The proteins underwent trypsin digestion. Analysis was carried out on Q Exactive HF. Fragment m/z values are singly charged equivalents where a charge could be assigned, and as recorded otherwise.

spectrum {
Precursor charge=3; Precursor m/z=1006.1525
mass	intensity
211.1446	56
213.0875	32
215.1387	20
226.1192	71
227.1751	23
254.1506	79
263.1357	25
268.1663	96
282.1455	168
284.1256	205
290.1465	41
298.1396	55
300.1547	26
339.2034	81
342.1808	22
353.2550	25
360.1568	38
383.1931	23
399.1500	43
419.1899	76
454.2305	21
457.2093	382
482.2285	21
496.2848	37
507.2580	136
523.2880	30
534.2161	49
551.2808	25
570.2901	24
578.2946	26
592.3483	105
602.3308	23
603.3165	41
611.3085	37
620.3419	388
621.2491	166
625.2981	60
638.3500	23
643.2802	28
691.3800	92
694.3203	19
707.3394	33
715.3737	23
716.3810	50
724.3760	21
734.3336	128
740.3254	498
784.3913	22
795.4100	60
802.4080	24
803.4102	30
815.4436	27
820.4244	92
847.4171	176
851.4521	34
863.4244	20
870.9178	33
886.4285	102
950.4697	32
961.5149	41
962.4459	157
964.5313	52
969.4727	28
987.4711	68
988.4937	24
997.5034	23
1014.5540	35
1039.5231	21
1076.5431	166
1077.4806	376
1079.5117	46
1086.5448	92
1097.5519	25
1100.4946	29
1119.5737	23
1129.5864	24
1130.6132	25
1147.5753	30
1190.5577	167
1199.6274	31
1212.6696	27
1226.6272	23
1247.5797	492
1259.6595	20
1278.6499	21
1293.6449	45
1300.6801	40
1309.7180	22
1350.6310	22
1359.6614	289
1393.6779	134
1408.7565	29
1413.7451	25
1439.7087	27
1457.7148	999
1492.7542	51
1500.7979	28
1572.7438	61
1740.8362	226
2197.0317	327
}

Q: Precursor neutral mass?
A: Taking the proton mass 1.00728 off the m/z and then multiplying by 3 gives 3015.436 Da.

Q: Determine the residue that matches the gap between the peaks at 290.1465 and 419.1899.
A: A gap of 129.0434 fits glutamate (E), residue mass 129.0426.

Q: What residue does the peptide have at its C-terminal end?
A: Arginine (R)

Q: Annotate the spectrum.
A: y2 +DR at 290.15 | y3 +E at 419.19 | y4 +D at 534.22 | y5 +S at 621.25 | y6 +L at 734.33 | y7 +L at 847.42 | y8 +D at 962.45 | y9 +D at 1077.48 | y10 +I at 1190.56 | y11 +G at 1247.58 | y13 +PL at 1457.71 | y14 +D at 1572.74 | y16 +PA at 1740.84 | y16++ at 870.92 | y20 at 2197.03 | b3 +(ac)-SAP at 298.14 | b5 +PS at 482.23 | b7 +PQ at 707.34 | b8 +L at 820.42 | y13-H2O at 1439.71 | b8-H2O at 802.41 | b10-NH3 at 997.50 | a5 at 454.23 | int(LP) at 211.14 | int(DP) at 213.09 | int(PQ) at 226.12 | int(LL) at 227.18 | int(PLG) at 268.17 | int(PPS) at 282.15 | int(DPA) at 284.13 | int(PQL) at 339.20 | int(PPF) at 342.18 | int(PFD) at 360.16 | int(DPLG) at 383.19 | int(DPAD) at 399.15 | int(PPFD) at 457.21 | int(PPSPQ) at 507.26 | int(PSPQL) at 523.29 | int(PADPLG) at 551.28 | int(PLGIDD) at 611.31 | int(PPSPQL) at 620.34 | int(PPFDPA) at 625.30

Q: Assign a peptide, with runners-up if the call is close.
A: {"(ac)-SAPPSPQLPPFDPADPLGIDDLLSDEDR": 0.99}